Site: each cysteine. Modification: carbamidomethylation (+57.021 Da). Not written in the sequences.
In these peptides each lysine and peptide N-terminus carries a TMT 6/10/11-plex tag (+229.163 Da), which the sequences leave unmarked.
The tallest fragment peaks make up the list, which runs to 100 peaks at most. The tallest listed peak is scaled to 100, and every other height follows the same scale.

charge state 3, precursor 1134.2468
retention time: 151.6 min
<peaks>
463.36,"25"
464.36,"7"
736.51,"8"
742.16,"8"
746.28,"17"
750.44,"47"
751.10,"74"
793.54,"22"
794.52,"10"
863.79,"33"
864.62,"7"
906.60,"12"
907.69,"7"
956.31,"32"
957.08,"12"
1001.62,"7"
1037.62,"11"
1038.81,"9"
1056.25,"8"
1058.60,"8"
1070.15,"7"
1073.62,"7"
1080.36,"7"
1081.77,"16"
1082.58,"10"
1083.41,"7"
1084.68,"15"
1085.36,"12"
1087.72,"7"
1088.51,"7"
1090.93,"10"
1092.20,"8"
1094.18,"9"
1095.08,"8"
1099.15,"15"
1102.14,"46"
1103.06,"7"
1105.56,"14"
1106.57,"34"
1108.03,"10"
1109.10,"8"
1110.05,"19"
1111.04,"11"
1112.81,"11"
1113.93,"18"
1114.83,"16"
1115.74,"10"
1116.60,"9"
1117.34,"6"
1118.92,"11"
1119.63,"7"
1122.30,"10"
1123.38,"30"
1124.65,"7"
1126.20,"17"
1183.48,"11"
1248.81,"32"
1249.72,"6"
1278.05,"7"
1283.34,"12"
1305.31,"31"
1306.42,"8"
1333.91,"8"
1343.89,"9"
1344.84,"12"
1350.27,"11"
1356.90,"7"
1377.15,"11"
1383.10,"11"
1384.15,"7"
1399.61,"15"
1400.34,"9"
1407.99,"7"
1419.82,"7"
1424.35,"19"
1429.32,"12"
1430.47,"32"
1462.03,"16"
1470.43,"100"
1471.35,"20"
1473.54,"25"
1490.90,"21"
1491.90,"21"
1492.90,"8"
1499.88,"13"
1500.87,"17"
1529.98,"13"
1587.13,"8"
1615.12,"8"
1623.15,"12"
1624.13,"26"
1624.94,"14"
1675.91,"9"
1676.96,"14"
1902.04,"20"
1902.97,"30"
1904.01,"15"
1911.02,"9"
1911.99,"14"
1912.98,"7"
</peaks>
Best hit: NIFSFYLNRDPEGQPGGELMLGGTDSK, 90%
Precursor mass error: +0.3 ppm
Matched intensity: 24%
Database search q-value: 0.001
Precursor neutral mass: 3399.719 Da
Order not fixed by the main ion series: N1-F3, S4-Y6, L7-D10, P11-E12, G13-Q14, P15-E18, G23-D25, S26-K27
Peaks accounted for: 463.36 y2+; 464.36 y2+ isotope; 736.51 y5+; 746.28 y13++; 750.44 b10++; 793.54 y6+; 794.52 y6+ isotope; 863.79 b12++; 906.60 y7+; 907.69 y7+ isotope; 956.31 b14++; 1001.62 b6+; 1037.62 y8+; 1117.34 b18-H2O++; 1126.20 b18++; 1356.90 a9+; 1399.61 y24++; 1490.90 y13+; 1491.90 y13+ isotope; 1499.88 b10+; 1675.91 y15+; 1902.04 y17+; 1911.02 b14+

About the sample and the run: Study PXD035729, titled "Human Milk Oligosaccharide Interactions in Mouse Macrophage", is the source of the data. The sample derives from Mus musculus. Proteolysis was carried out with trypsin. Precursors were fragmented using CID. Fragments were measured at unit resolution, so match them within 0.5 m/z.